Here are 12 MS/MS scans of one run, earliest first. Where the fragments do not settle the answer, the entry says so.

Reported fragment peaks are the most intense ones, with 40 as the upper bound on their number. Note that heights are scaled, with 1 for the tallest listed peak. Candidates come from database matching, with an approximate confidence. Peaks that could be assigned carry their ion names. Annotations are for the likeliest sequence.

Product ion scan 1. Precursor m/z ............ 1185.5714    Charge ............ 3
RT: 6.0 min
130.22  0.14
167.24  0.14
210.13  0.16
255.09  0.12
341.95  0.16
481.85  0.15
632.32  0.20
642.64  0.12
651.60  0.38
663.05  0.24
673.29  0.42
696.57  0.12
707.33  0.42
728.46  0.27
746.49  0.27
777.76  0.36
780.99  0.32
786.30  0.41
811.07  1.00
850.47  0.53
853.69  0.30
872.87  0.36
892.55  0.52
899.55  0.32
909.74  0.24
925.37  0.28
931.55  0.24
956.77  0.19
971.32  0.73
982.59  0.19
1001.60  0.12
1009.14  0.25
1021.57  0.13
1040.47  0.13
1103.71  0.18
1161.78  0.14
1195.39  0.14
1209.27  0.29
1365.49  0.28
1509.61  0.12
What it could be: no confident match

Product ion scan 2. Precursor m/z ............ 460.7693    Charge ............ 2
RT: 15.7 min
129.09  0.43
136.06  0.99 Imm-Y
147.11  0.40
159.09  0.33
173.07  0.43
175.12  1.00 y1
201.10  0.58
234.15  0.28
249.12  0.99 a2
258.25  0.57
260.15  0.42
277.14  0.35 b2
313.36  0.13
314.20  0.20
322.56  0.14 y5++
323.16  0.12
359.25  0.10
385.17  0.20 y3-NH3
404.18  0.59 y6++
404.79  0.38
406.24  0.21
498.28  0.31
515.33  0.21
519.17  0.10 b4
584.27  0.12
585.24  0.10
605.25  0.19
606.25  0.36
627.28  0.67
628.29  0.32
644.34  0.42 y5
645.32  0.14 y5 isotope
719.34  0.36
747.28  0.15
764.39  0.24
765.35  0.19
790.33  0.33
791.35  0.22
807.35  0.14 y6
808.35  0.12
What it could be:
1. LYKNVQR - 70%

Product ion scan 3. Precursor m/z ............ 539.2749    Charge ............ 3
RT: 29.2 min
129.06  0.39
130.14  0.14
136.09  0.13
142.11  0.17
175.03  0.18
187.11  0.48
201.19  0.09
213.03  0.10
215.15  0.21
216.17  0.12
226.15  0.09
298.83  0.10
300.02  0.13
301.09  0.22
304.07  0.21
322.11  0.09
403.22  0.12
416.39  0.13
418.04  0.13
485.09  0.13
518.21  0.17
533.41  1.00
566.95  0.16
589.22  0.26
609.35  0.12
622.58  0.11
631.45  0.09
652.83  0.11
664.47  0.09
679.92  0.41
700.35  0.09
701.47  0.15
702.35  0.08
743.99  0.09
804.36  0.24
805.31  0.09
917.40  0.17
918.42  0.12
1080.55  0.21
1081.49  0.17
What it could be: unknown

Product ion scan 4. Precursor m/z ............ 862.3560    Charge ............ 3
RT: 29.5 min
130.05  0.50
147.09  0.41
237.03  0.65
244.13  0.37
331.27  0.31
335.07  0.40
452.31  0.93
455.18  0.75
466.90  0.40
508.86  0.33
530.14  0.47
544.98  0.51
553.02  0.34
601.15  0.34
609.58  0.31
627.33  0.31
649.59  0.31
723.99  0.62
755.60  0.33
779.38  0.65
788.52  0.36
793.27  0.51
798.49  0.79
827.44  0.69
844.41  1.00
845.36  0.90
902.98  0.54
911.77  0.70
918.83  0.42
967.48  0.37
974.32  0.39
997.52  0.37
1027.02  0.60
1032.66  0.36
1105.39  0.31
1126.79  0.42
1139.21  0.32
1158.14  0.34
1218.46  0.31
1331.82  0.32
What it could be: no peptide assigned

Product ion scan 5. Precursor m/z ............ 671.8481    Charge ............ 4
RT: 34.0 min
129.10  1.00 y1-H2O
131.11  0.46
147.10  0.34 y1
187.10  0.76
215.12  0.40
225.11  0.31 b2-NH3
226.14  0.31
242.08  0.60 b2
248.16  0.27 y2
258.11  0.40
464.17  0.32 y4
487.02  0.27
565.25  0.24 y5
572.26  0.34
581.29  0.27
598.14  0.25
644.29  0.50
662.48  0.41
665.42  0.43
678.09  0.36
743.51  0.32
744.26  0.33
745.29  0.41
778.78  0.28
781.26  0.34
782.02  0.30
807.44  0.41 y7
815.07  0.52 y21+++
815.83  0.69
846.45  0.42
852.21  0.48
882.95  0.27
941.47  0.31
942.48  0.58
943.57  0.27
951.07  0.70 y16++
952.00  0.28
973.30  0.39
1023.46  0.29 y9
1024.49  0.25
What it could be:
1. LQTLSQIHIKQQDQSEEITSETK - 99%
Modifications: none; Chemical formula: C113H190N32O43; From protein: MGC82243 protein (dctn3.L, Q6NTU2); Protein positions: 122-144

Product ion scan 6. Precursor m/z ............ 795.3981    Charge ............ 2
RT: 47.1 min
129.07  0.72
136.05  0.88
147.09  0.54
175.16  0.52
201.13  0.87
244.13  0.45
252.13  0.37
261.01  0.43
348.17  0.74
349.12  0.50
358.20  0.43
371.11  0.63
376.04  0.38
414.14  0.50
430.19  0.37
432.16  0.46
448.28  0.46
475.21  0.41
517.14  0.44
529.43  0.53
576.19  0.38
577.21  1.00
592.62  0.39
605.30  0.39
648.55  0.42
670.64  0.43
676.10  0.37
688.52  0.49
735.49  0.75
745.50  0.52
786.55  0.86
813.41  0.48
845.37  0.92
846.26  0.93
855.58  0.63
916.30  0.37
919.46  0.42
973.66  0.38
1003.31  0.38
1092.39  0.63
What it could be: no reliable match

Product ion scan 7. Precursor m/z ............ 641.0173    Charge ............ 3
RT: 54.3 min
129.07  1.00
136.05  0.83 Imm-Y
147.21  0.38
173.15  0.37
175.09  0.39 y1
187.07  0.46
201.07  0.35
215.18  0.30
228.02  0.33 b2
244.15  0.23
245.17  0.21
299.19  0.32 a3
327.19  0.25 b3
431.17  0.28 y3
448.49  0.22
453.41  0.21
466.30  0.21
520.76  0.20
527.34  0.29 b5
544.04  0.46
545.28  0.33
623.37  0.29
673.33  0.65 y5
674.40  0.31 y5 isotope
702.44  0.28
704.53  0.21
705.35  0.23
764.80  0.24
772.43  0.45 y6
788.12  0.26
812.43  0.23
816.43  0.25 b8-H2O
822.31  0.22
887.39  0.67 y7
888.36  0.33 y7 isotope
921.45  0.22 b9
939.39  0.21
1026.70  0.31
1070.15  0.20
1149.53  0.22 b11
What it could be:
1. KVVSIYGSSIDVELQQR - 99%
Modifications: none; Chemical formula: C84H141N23O28

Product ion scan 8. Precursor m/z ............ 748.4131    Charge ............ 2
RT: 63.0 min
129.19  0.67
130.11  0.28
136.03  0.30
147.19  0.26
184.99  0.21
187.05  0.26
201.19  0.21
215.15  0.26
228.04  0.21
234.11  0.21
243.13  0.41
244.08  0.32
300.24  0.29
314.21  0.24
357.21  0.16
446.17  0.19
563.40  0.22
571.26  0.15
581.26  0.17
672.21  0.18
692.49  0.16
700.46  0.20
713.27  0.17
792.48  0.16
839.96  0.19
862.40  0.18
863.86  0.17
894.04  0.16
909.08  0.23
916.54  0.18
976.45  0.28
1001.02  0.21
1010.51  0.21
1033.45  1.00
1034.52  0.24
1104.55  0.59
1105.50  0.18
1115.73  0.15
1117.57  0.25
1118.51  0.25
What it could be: no confident match

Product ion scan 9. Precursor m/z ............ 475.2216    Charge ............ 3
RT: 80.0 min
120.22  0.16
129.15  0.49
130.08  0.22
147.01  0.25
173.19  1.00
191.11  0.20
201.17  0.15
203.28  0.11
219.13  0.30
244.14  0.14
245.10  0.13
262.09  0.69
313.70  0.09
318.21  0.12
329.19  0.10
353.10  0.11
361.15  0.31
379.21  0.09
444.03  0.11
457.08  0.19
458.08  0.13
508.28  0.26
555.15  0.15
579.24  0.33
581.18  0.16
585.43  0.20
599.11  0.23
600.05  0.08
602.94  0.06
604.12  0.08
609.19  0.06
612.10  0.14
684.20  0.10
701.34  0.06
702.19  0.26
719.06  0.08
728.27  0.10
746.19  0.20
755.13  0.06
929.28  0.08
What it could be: no peptide assigned

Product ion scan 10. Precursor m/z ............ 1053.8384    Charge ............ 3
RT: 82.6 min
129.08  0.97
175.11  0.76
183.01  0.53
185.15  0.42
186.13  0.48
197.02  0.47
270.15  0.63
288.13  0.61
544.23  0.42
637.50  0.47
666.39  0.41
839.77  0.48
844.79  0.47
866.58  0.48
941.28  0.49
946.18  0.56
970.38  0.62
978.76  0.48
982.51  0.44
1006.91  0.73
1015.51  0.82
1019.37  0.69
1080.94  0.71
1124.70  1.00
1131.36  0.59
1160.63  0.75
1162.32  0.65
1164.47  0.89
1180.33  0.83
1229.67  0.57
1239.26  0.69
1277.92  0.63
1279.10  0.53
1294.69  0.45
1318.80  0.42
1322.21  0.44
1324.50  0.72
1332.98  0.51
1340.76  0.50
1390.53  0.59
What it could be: no confident match

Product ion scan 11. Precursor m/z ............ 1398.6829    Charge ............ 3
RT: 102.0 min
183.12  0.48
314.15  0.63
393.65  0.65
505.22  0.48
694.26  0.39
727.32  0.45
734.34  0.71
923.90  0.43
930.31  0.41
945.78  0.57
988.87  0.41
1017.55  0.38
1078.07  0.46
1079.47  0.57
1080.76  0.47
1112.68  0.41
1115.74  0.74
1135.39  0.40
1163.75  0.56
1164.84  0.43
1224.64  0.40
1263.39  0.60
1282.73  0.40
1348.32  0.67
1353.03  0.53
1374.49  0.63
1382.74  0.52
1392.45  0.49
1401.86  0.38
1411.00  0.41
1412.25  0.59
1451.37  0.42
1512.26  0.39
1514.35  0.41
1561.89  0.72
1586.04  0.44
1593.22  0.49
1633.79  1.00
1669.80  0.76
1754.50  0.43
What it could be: unidentified

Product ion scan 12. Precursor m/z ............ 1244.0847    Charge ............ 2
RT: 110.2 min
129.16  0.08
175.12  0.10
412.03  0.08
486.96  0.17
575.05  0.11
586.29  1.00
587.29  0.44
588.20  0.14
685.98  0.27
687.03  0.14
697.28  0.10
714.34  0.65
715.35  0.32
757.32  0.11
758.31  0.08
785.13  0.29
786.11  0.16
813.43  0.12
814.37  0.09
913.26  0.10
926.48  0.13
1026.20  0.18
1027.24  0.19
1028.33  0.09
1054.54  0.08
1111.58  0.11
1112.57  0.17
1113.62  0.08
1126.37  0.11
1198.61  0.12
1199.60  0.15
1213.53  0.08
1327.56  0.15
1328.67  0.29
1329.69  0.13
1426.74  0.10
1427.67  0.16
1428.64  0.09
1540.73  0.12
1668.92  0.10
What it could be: unassigned

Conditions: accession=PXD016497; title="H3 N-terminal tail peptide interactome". Taxon: Xenopus laevis. Recorded for this sample: material: egg extract; extract: biotinylated H3.3 N-terminal tail peptide pull-down, streptavidin beads. Digested with trypsin. The measurements used Orbitrap Fusion as the mass spectrometer and HCD for fragmentation. Fragment m/z values are accurate only to about 0.5.